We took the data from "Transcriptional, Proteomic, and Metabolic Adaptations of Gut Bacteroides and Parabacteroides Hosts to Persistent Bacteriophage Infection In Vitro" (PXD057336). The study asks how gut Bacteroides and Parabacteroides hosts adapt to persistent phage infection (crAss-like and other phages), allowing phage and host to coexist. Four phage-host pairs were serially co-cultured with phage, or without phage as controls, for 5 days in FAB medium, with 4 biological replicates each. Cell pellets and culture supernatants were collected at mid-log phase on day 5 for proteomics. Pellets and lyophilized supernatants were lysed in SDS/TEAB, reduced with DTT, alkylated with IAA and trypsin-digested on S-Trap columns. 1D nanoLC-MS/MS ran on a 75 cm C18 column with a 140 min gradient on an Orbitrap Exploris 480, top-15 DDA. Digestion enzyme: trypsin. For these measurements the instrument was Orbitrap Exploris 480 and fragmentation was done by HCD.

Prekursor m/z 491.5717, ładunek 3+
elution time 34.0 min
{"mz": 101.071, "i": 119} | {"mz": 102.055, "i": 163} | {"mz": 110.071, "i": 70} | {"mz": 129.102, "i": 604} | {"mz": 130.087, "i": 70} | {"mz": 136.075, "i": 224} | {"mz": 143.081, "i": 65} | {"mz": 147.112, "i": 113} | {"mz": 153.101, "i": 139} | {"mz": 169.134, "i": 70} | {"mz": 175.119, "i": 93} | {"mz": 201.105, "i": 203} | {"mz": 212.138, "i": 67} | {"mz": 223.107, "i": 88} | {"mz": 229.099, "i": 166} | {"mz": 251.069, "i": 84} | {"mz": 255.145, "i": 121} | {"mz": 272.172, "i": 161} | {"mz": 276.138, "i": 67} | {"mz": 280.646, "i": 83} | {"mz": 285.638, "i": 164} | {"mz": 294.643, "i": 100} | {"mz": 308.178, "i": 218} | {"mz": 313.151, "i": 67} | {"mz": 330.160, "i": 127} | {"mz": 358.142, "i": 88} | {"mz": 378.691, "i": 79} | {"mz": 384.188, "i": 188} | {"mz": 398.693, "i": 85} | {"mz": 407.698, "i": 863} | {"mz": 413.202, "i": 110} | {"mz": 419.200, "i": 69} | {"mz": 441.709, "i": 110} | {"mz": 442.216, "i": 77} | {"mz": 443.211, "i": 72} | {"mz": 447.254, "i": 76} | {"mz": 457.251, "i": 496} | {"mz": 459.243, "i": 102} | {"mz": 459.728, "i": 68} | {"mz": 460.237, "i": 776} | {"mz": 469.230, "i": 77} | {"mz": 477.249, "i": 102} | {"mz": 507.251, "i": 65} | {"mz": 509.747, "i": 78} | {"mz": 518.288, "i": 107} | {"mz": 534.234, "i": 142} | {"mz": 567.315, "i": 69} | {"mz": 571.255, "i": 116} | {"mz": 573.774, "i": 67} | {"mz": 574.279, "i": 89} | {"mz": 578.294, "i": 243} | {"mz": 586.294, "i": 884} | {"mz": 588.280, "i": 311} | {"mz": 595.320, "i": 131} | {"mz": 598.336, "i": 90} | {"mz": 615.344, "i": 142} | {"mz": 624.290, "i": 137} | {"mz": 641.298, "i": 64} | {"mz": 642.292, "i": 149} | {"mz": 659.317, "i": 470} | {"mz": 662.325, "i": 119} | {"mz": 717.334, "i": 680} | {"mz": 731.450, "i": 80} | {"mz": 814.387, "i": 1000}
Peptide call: KM[Oxidation]PSQAPMEGQPR
Confidence: high, 99%
Modified residues: oxidation on M2 | Theoretical neutral mass: 1471.6912 Da | Precursor error: +1.4 ppm | Explained intensity: 60% | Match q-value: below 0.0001 | Measured neutral mass: 1471.693 Da | Stretches of unproven order: K1-M2, P3-Q5, G10-Q11
Peak annotations:
* 101.071 = immonium Q
* 102.055 = immonium E
* 175.119 = y1
* 201.105 = internal PM-CO
* 212.138 = b2-CH4SO
* 229.099 = internal PM
* 255.145 = y2-NH3
* 272.172 = y2
* 276.138 = b2
* 285.638 = b5-H2O++
* 294.643 = b5++
* 313.151 = internal PSQ
* 330.160 = b6++
* 358.142 = internal PME
* 378.691 = b7++
* 384.188 = internal PSQA
* 398.693 = y7-H2O++
* 407.698 = y7++
* 442.216 = b4-H2O
* 443.211 = y8++
* 457.251 = y4
* 571.255 = b5-NH3
* 586.294 = y5
* 588.280 = b5
* 595.320 = b6-CH4SO
* 642.292 = b6-NH3
* 659.317 = b6
* 717.334 = y6
* 814.387 = y7